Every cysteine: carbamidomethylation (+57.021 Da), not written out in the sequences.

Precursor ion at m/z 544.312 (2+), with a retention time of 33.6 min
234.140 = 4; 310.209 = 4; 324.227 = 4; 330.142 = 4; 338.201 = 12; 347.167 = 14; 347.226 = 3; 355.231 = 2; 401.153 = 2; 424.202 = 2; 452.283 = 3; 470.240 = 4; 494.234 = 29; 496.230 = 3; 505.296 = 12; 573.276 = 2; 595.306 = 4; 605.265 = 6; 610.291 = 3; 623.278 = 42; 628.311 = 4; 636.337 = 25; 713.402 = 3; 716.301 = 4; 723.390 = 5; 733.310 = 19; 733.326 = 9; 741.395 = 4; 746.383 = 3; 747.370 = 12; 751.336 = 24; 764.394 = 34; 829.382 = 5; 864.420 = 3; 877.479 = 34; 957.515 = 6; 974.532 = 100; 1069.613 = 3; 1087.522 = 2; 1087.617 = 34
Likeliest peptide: IPLQMGTLSK (99%)
PTMs: none
Elemental formula: C48H86N12O14S
Calculated mass: 1086.6107 Da
Backbone bonds with an ion: 6 of 9
Protein's organism: Caulobacter vibrioides
Residues whose order the peaks leave open: G6-T7, L8-K10
Fragment annotation:
y9	974.532
y8	877.479
y7	764.394
precursor	1087.617
y6	636.337
y7-NH3	747.370
y5	505.296
b7-H2O	723.390
int PLQM	470.240
b7	741.395
int PLQMGT	628.311
b3	324.227
y3	347.226
y7-H2O	746.383
a7	713.402
b4	452.283

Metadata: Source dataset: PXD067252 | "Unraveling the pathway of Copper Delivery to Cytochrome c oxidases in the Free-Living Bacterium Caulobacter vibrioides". This one is from Caulobacter vibrioides NA1000. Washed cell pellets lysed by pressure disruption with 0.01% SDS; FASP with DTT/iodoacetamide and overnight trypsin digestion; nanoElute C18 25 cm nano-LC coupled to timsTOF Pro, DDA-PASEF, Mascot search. Conditions of this sample: strain: NA1000; material: whole cells. The protease here was trypsin. MS/MS acquired on timsTOF Pro.